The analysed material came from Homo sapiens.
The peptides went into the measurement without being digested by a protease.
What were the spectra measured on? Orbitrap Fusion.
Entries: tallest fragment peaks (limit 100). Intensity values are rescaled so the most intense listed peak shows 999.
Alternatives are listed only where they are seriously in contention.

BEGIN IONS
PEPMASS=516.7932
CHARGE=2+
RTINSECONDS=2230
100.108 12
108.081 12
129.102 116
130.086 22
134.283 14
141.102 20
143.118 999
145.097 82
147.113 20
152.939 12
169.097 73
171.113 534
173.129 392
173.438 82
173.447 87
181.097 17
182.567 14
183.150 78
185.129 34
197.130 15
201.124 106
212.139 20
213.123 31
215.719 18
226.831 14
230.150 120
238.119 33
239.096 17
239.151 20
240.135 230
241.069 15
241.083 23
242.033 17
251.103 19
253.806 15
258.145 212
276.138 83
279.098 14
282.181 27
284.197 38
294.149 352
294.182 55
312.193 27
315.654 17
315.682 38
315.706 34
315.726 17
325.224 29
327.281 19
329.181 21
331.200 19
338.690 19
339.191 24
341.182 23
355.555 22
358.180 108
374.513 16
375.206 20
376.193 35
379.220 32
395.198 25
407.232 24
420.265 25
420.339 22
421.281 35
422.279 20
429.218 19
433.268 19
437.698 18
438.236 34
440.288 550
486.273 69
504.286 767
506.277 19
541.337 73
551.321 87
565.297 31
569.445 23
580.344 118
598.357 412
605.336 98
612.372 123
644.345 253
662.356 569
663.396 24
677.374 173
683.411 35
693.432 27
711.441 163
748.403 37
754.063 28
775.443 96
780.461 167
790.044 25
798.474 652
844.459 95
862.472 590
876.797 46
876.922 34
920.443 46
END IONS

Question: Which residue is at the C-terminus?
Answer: Residue: lysine (K).

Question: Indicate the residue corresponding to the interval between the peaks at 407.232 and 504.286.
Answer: Difference 97.054, in line with proline (P) (residue mass 97.053).

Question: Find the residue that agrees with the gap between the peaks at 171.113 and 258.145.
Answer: They sit 87.032 apart, and that matches serine (S) (residue mass 87.032).

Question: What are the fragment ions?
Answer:
y1 +K: 147.113
y2 +M(ox): 294.149
y3 +I: 407.232
y4 +P: 504.286
y5 +T: 605.336
y6 +G: 662.356
y7 +L: 775.443
y8 +S: 862.472
b2 +AV: 171.113
b3 +S: 258.145
y1-H2O: 129.102
y1-NH3: 130.086
y2-H2O: 276.138
y4-CH4SO: 440.288
y4-H2O: 486.273
y5-CH4SO: 541.337
y6-CH4SO: 598.357
y6-H2O: 644.345
y7-CH4SO: 711.441
y7-H2O++: 379.220
y8-CH4SO: 798.474
y8-H2O: 844.459
b3-H2O: 240.135
a2: 143.118
a3: 230.150
int. SL-CO: 173.129
int. SL: 201.124
int. TPI-H2O: 294.182
int. TPI: 312.193
int. PIM(ox): 358.180

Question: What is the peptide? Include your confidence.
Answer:
  AVSLGTPIM(ox)K (confidence 99%)

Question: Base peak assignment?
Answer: mz=143.118; ion=a2; description=the first 2 residues (AV), charge 1+, minus CO

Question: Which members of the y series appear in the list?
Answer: y1, y2, y3, y4, y5, y6, y7 and y8.

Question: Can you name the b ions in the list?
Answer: b2 and b3.